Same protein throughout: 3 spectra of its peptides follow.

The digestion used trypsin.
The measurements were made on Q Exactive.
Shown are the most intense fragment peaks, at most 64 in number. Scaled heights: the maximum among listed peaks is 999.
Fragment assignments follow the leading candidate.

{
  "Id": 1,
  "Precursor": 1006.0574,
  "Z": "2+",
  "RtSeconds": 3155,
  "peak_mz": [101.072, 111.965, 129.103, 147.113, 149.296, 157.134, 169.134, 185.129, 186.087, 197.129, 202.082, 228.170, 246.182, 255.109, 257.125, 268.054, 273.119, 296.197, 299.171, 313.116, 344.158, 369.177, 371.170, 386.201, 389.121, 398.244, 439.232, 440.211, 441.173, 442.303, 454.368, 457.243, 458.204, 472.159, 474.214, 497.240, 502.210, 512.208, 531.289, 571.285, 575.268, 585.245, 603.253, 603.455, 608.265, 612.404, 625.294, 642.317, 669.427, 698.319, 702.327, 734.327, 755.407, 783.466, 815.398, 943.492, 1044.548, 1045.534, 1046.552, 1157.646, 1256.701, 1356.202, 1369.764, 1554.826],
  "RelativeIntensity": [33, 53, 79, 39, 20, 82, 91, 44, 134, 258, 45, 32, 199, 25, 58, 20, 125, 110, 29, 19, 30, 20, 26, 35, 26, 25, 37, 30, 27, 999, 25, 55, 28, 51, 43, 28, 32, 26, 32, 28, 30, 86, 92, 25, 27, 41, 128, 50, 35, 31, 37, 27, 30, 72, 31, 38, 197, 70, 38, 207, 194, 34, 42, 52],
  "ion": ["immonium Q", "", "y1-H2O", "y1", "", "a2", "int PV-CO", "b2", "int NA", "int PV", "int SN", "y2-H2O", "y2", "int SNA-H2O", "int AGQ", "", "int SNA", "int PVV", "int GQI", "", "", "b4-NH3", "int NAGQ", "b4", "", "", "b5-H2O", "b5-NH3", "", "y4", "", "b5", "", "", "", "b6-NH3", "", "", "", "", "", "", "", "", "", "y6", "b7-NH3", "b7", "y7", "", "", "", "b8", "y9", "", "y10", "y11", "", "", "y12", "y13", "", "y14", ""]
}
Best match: ALSNAGQIVITC(+57.02)GGGGIPVVK
Chance of being right: 99%

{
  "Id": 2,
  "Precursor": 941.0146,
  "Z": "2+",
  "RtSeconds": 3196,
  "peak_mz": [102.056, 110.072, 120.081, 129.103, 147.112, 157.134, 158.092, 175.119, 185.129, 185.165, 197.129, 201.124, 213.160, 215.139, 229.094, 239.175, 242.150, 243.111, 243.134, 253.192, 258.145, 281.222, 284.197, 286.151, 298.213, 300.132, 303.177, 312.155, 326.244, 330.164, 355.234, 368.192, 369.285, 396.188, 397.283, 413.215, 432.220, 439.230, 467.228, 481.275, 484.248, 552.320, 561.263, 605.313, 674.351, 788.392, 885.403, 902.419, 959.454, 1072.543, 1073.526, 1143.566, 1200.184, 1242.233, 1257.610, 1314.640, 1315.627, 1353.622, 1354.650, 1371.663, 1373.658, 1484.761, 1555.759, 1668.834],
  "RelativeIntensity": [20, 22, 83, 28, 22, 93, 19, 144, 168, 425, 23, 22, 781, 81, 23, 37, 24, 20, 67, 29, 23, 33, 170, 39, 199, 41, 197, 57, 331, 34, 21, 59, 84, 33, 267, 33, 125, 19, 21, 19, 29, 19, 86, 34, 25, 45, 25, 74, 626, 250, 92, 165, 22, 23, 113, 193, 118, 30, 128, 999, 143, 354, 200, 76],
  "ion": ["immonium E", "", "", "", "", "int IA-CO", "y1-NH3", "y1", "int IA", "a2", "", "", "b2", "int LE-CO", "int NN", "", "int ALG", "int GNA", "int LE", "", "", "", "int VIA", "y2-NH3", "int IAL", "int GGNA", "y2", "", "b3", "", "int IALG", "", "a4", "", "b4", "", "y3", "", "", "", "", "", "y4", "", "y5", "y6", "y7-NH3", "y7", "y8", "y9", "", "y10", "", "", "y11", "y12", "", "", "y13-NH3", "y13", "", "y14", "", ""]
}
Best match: IVIALGGNALGNNLEEQR
Chance of being right: 99%

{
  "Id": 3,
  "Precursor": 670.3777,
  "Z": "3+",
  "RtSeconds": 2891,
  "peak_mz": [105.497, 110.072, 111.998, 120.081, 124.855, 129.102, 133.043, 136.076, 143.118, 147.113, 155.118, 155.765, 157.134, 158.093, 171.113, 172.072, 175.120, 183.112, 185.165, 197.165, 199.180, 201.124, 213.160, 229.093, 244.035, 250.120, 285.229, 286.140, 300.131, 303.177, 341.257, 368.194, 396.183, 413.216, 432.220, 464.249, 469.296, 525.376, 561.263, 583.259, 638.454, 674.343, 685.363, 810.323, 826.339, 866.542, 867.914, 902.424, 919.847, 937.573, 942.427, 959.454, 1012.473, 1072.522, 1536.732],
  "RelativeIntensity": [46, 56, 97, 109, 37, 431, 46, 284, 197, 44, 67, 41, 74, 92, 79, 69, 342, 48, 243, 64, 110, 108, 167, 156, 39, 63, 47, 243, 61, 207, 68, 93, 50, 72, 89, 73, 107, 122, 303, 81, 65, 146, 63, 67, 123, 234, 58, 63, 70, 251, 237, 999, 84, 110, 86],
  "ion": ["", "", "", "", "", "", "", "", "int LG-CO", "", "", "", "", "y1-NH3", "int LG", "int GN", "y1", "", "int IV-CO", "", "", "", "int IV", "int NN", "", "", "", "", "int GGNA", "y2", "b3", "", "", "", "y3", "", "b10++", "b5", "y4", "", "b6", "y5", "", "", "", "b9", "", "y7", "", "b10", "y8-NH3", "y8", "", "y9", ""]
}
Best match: KIVIALGGNALGNNLEEQR
Chance of being right: 99%

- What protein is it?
  Carbamate kinase (arcC, S6A0G4, Treponema pedis).

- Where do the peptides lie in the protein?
  KIVIALGGNALGNNLEEQR (4-22), IVIALGGNALGNNLEEQR (5-22), ALSNAGQIVITCGGGGIPVVK (176-196).

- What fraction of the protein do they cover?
  They account for 40 of the protein's 310 residues (13%).